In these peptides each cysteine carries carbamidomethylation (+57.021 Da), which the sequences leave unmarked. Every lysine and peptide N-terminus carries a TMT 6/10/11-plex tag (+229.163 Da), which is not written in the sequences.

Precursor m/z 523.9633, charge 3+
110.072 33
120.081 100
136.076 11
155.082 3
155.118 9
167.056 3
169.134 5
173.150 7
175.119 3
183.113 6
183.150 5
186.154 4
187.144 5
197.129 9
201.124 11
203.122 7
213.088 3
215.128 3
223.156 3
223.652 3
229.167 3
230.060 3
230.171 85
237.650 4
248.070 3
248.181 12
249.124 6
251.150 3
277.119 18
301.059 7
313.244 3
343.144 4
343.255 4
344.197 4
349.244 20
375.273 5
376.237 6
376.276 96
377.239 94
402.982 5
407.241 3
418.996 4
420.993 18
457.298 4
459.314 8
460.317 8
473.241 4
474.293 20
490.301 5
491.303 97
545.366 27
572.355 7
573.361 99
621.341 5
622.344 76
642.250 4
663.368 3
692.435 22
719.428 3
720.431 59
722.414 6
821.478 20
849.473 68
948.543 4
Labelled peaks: [(376.276, "y1 +K"), (491.303, "y2 +N(deam)"), (622.344, "y3 +M"), (377.239, "b1 +F"), (474.293, "b2 +P"), (573.361, "b3 +V"), (720.431, "b4 +F"), (849.473, "b5 +E"), (948.543, "b6 +V"), (349.244, "a1"), (545.366, "a3"), (692.435, "a4"), (821.478, "a5"), (169.134, "int(PV-CO)"), (197.129, "int(PV)"), (249.124, "int(FE-CO)"), (277.119, "int(FE)"), (344.197, "int(PVF)"), (473.241, "int(PVFE)"), (120.081, "Imm-F"), (230.171, "tag ion")]
Proposed peptides:
- FPVFEVMN(deam)K (0.99)
Error: +0.2 ppm; From protein: Sodium channel protein type 7 subunit alpha (Scn7a, B1AYL1); Residues: 1096-1104; Residues whose order the peaks leave open: none

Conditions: In terms of species, the sample is from Mus musculus. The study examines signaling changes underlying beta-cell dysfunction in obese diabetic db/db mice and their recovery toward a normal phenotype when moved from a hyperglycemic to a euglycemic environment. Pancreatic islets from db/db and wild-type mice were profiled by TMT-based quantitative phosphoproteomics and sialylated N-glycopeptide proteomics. The sample: strain: C57BL/6J; material: pancreatic islets.